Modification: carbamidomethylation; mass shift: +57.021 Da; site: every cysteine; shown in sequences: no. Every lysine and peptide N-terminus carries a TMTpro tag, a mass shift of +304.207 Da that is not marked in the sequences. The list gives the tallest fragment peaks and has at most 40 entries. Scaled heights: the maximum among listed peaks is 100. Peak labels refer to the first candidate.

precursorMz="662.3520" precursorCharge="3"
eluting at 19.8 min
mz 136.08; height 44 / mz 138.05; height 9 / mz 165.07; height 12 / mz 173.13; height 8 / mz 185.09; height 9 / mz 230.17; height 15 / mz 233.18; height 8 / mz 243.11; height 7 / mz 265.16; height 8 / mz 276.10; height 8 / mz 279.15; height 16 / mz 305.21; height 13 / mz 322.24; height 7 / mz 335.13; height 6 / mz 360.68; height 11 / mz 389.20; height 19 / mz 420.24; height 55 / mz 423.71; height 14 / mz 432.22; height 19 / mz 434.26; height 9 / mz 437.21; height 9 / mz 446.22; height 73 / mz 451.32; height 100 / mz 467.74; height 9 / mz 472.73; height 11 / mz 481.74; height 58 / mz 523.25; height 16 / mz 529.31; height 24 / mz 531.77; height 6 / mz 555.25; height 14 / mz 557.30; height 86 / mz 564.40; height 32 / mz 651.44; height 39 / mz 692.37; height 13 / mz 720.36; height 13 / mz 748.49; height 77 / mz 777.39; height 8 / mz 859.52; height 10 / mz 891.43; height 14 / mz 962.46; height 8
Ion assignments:
  136.08 imm Y
  185.09 PS internal
  243.11 GNA internal
  276.10 M[+15.9949]Q internal
  279.15 b2++
  305.21 whole tag
  335.13 YGN internal
  360.68 b3++
  389.20 b4++
  420.24 b1
  437.21 b5-H2O++
  446.22 b5++
  451.32 y1
  472.73 b6-H2O++
  481.74 b6++
  529.31 a2
  555.25 b7++
  557.30 b2
  564.40 y2
  651.44 y3
  692.37 a3
  720.36 b3
  748.49 y4
  777.39 b4
  859.52 y5-NH3
  891.43 b5
  962.46 b6
Suggested sequence: DHYGNAM[+15.9949]QPSIK, very high
Bonds covered: 11 of 11
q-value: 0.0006
Measured neutral mass: 1984.034 Da

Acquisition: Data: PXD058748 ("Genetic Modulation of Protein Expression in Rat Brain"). Sample species: Rattus norvegicus. Recorded for this sample: material: whole brain. Proteolysis was carried out with trypsin. MS/MS on Orbitrap Fusion, fragmentation by HCD.